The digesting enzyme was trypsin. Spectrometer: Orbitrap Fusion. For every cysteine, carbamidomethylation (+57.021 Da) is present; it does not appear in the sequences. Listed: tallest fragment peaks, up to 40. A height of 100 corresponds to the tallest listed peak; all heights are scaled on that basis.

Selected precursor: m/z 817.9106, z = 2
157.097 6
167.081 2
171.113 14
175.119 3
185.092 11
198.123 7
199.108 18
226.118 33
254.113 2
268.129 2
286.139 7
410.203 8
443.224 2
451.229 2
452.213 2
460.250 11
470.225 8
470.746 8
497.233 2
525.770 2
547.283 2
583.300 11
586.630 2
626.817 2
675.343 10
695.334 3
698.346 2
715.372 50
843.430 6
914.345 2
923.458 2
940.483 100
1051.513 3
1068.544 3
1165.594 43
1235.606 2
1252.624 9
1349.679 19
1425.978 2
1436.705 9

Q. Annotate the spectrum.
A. y9 (940.483), y7 (715.372), y11 (1165.594), int. PQ (226.118), y13 (1349.679), b2 (199.108), a2 (171.113), y11^2 (583.300), int. PS (185.092), y4 (460.250), y13^2 (675.343), y14 (1436.705), y12 (1252.624), y9^2 (470.746), int. PSPQ (410.203), b5 (470.225), b3 (286.139), int. PQ-CO (198.123), int. PS-CO (157.097), y8 (843.430), b7 (695.334), y1 (175.119), y10 (1068.544), y10-NH3 (1051.513), int. PQPQ (451.229), y7-NH3 (698.346), y5 (547.283), y12^2 (626.817), b3-H2O (268.129), y9-NH3 (923.458), y10-H2O^2 (525.770), y4-NH3 (443.224), y12-NH3 (1235.606), int. PS-H2O (167.081), b5-H2O (452.213)

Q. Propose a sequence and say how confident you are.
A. TPSPSPQPQPASPTSR (0.99)

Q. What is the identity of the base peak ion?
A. mz=940.483; ion=y9; description=the last 9 residues (PQPASPTSR), charge 1+